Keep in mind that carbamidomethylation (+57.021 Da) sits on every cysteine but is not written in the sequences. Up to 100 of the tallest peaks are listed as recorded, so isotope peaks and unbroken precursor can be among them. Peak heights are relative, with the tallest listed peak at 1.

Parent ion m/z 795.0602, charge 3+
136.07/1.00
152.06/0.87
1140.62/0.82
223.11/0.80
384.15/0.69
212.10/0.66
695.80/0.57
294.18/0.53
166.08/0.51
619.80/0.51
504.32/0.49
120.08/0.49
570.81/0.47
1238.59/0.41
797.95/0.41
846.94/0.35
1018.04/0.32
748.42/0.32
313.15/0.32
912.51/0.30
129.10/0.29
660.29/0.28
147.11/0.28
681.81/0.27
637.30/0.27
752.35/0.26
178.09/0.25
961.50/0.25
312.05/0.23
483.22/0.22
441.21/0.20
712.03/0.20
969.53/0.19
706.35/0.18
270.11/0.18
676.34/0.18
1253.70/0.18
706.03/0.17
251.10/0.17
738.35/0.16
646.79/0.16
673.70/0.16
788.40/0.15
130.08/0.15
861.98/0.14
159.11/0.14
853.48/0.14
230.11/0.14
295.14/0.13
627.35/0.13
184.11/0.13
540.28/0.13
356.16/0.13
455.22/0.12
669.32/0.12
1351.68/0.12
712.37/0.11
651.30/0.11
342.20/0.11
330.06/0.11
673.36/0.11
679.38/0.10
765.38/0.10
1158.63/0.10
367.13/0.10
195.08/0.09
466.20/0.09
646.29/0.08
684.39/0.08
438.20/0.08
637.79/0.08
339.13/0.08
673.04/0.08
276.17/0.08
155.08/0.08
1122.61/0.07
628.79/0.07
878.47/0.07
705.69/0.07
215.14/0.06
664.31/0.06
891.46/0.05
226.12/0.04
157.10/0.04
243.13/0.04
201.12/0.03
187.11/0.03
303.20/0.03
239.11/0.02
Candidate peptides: {"YSPNTQVEILPQGRES(+79.97)PIFK": 0.99}
Formula: C104H164N27O35P | Explained intensity: 53% | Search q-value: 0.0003 | Protein: Macrophage-capping protein (Capg, P24452)
Annotated peaks:
y1 147.11
y2 294.18
y4 504.32
y10 1238.59
y10^2 619.80
y11 1351.68
y11^2 676.34
y14^2 846.94
y16^2 961.50
b2 251.10
y1-H2O 129.10
y1-NH3 130.08
y2-H2O 276.17
y10-H3PO4 1140.62
y10-H3PO4^2 570.81
y11-H3PO4 1253.70
y11-H3PO4^2 627.35
y13-H3PO4^2 748.42
y13-H2O^2 788.40
y14-H3PO4^2 797.95
y15-H3PO4^2 861.98
y16-H3PO4^2 912.51
y17-H3PO4^2 969.53
y18-H3PO4^2 1018.04
a2 223.11
PN-CO internal 184.11
PN internal 212.10
EI-CO internal 215.14
PQ internal 226.12
TQ internal 230.11
EI internal 243.13
PNT-H2O internal 295.14
PNT internal 313.15
VEI internal 342.20
PNTQ internal 441.21
PNTQV internal 540.28
PNTQVE internal 669.32
immonium F 120.08

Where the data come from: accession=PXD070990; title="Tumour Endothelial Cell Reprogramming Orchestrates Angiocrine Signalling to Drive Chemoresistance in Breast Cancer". In terms of species, the sample is from Mus musculus. Sample details: strain: MMTV-PyMT tumour-derived cancer cells; material: cultured tumour epithelial cells; time: 2 days; extract: phosphopeptides (TiO2 enrichment). Digestion protease: trypsin. Data acquired on Q Exactive.